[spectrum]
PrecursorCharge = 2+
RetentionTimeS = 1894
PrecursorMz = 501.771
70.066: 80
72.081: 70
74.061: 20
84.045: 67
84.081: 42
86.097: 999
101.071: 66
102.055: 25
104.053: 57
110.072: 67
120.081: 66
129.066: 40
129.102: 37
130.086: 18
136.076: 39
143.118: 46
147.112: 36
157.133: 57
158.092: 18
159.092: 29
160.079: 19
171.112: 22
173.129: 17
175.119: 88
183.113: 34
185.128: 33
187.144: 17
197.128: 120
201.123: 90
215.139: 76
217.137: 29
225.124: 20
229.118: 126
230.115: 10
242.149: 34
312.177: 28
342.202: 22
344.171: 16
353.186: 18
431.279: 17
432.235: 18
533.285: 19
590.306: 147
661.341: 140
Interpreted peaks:
- 86.10: L/I immonium
- 590.31: y(5)+
- 661.34: y(6)+
- 229.12: b(2)+
- 201.12: a(2)+
- 175.12: y(1)+
- 101.07: int. AG-CO
- 157.13: int. IA-CO
- 129.07: int. AG
- 242.15: int. IAG
- 185.13: int. IA
- 159.09: W immonium
- 342.20: b(3)+
- 74.06: T immonium
- 533.29: y(4)+
- 432.24: y(3)+
- 158.09: y(1)-NH3+
- 344.17: y(2)-NH3+
- 230.12: int. AGT
Peptide: LDIAGTAWR
Reliability: high
Elemental formula: C45H71N13O13
Matched intensity: 65%
Backbone bonds with an ion: 6 of 8
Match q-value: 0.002
Measured neutral mass: 1001.527 Da
Order not fixed by the main ion series: L1-D2, A7-W8

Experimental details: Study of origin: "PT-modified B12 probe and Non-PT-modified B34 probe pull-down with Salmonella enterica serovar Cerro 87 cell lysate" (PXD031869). Organism: Salmonella enterica subsp. enterica serovar Cerro. Sample details: strain: Cerro 87; material: cell lysate pull-down; medium: LB; treatment: PT-modified DNA probe B12 pull-down. The proteins had been digested by trypsin. Spectrometer: Q Exactive.